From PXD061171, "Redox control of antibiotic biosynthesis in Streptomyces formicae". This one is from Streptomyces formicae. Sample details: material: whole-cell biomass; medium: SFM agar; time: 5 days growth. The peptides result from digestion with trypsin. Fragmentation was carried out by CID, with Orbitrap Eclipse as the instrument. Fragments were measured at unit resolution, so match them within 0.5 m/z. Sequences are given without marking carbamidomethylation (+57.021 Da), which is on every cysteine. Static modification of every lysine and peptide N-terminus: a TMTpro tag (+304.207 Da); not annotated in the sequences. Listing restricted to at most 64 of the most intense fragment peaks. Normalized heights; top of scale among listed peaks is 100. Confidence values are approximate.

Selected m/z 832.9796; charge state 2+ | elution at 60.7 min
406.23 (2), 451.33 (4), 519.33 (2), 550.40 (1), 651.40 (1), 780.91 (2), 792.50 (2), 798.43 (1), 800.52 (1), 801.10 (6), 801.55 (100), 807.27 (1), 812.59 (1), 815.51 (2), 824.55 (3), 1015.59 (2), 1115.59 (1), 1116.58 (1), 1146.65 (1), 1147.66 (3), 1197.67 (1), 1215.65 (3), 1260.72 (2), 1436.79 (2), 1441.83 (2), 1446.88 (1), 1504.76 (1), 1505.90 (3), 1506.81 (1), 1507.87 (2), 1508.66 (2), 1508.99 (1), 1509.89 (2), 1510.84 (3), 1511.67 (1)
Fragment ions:
y1+	451.33
y2+	550.40
y3+	651.40
b8+	1115.59
Best match: TIGGM[Oxidation]YATVK
Confidence: very likely, 90%
Modified residues: oxidation on M5
Chemical formula: C62[13C]14H127N13[15N]4O21S
Error: -1.1 ppm
Share of listed intensity explained: 5%
Bonds covered: 3 of 9
Measured neutral mass: 1663.945 Da
Order not fixed by the main ion series: T1-A7